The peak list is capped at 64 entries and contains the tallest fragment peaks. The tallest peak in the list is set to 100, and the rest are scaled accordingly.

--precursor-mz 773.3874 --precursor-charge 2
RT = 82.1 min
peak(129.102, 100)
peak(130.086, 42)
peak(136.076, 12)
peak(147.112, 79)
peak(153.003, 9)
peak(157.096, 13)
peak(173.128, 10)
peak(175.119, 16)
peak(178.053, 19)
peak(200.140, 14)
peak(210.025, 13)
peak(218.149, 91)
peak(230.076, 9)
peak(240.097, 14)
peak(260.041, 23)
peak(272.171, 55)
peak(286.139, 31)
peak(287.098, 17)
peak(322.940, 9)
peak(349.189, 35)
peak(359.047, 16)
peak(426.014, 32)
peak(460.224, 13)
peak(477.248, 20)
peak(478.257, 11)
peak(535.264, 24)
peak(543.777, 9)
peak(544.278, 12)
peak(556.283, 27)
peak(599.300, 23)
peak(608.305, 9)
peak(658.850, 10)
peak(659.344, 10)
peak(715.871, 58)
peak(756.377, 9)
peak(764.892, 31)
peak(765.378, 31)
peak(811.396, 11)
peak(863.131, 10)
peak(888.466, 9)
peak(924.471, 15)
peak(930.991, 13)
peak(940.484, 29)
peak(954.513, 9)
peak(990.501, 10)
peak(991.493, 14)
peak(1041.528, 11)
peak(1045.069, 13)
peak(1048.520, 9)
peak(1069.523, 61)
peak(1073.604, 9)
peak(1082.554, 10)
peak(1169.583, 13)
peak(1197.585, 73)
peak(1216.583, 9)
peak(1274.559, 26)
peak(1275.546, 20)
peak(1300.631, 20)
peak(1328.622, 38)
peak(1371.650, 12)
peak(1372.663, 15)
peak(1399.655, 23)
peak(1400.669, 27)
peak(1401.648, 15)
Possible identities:
#1 DNGIRPSSLEQMAK - 99%
Mods: none; Molecular formula: C63H108N20O23S; Monoisotopic mass: 1544.7617 Da; Precursor mass error: -0.9 ppm; Share of listed intensity explained: 58%; Backbone bonds with an ion: 9 of 13; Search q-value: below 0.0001; Residues whose order the peaks leave open: I4-R5, P6-L9
Peak labels: 129.10 is y1-H2O, 218.15 is y2, 147.11 is y1, 1197.59 is b11, 1069.52 is b10, 715.87 is y13²⁺, 130.09 is y1-NH3, 1328.62 is b12, 349.19 is y3, 940.48 is b9, 556.28 is b5, 1400.67 is b13 iso1, 535.26 is b10²⁺, 599.30 is b11²⁺, 1399.66 is b13, 1300.63 is a12, 477.25 is y4, 287.10 is b3, 200.14 is y2-H2O, 460.22 is y4-NH3, 1169.58 is a11, 1041.53 is a10, 658.85 is y12²⁺, 230.08 is b2

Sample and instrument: The study's record names Homo sapiens and Mus musculus. Proteins were digested with trypsin. Acquisition instrument: Q Exactive.